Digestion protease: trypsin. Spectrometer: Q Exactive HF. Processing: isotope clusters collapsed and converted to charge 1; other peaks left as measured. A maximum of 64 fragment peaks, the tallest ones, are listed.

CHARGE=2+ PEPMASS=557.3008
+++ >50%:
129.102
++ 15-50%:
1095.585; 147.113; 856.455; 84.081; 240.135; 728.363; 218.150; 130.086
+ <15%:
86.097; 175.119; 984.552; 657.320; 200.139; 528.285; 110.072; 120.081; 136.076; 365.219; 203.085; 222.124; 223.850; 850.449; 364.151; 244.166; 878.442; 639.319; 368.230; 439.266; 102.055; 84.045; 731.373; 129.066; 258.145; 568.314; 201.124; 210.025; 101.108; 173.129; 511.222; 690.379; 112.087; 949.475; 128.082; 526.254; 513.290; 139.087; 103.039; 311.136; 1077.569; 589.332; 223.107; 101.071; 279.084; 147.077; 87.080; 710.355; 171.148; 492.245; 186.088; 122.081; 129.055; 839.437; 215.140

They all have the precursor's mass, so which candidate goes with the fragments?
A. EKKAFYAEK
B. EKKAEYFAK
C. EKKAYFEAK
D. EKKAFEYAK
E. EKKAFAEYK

Candidate B, EKKAEYFAK.

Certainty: 0.99
Ions assigned:
129.10: y1-H2O
147.11: y1
856.46: y7
84.08: K-NH3 immonium
240.14: b2-H2O
728.36: y6
218.15: y2
130.09: y1-NH3
984.55: y8
657.32: y5
200.14: y2-H2O
528.29: y4
120.08: F immonium
136.08: Y immonium
365.22: y3
364.15: int(AEY)
878.44: b7-H2O
639.32: y5-H2O
368.23: b3-H2O
439.27: b4-H2O
102.06: a1
84.05: E-H2O immonium
731.37: b6-H2O
258.15: b2
568.31: b5-H2O
201.12: y2-NH3
101.11: K immonium
511.22: int(AEYF)
949.48: b8-H2O
710.36: y6-H2O
492.25: int(KAEY)
839.44: y7-NH3